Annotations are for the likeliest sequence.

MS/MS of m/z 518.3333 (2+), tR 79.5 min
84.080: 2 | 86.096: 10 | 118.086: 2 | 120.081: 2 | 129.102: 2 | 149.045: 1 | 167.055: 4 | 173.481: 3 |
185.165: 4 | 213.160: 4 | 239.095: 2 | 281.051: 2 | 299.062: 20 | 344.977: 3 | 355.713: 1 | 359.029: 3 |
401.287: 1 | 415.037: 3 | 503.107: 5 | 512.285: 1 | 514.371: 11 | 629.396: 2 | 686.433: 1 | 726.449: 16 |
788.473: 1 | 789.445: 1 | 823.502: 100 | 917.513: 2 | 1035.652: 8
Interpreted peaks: [(401.287, "y(3)"), (514.371, "y(4)"), (629.396, "y(5)"), (726.449, "y(6)"), (823.502, "y(7)"), (213.160, "b(2)"), (185.165, "a(2)"), (1035.652, "precursor"), (86.096, "immonium L/I")]
Leading candidate: VLPPDIRIL - secure
Calculated mass: 1034.6488 Da; Precursor mass error: +3.1 ppm; Bond coverage: 5 of 8; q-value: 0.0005; Organism: Homo sapiens; Precursor neutral mass: 1034.652 Da; Stretches of unproven order: V1-L2, R7-L9

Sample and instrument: Sampled organism(s): Homo sapiens. Sample conditions: run type: fraction series; strain: SK-N-MC expressing HLA-A*02:01; material: cells; health: Ewing sarcoma; treatment: untreated; extract: HLA class I peptides (bb7.2 immunoprecipitation); fraction: 9. The peptides went into the measurement without being digested by a protease. Instrument: Orbitrap Fusion.